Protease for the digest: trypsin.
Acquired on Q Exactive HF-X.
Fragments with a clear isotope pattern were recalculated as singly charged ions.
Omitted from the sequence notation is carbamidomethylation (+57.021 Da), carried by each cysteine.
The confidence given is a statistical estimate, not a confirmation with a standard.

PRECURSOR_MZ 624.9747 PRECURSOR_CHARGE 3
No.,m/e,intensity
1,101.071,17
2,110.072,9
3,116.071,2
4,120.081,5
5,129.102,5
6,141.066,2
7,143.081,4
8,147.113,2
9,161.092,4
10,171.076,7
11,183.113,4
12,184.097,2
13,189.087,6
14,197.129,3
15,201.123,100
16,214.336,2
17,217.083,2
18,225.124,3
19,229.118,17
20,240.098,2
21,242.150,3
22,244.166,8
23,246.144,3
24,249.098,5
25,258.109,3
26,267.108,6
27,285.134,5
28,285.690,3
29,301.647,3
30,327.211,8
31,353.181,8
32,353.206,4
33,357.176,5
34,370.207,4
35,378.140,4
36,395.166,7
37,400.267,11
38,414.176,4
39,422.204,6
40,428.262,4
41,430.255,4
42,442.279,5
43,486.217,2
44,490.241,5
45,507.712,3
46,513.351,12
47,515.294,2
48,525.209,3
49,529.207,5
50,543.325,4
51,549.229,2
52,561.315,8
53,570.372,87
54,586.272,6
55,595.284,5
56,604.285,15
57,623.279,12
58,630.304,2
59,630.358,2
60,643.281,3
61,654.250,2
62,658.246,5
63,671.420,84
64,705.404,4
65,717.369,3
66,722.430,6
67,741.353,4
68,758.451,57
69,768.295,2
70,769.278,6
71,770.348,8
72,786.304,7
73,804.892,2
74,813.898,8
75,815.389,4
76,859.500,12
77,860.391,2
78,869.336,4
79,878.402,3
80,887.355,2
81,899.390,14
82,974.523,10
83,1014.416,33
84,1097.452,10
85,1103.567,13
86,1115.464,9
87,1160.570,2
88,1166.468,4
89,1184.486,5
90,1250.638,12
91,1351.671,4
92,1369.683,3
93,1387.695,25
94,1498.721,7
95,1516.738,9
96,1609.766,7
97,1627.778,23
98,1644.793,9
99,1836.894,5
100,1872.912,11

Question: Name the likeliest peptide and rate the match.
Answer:
1. DLQEHFEDTSTGIRPK - secure

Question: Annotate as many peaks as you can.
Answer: 147.113 y1 +K, 244.166 y2 +P, 400.267 y3 +R, 513.351 y4 +I, 570.372 y5 +G, 285.690 y5^2, 671.420 y6 +T, 758.451 y7 +S, 859.500 y8 +T, 430.255 y8^2, 974.523 y9 +D, 1103.567 y10 +E, 1250.638 y11 +F, 1387.695 y12 +H, 1516.738 y13 +E, 1644.793 y14 +Q, 229.118 b2 +DL, 357.176 b3 +Q, 486.217 b4 +E, 623.279 b5 +H, 770.348 b6 +F, 899.390 b7 +E, 1014.416 b8 +D, 507.712 b8^2, 1115.464 b9 +T, 129.102 y1-H2O, 327.211 y6-H2O^2, 1369.683 y12-H2O, 1498.721 y13-H2O, 1627.778 y14-NH3, 813.898 y14-H2O^2, 1097.452 b9-H2O, 549.229 b9-H2O^2, 1184.486 b10-H2O, 201.123 a2, 595.284 a5, 1872.912 parent, 161.092 TS-CO internal, 171.076 TS-H2O internal, 189.087 TS internal, 217.083 DT internal, 240.098 QE-H2O internal, 242.150 LQ internal, 249.098 EH-H2O internal, 258.109 QE internal, 267.108 EH internal, 285.134 HF internal, 395.166 QEH internal, 414.176 EHF internal, 428.262 TGIR internal, 529.207 HFED internal, 101.071 immonium Q, 110.072 immonium H, 120.081 immonium F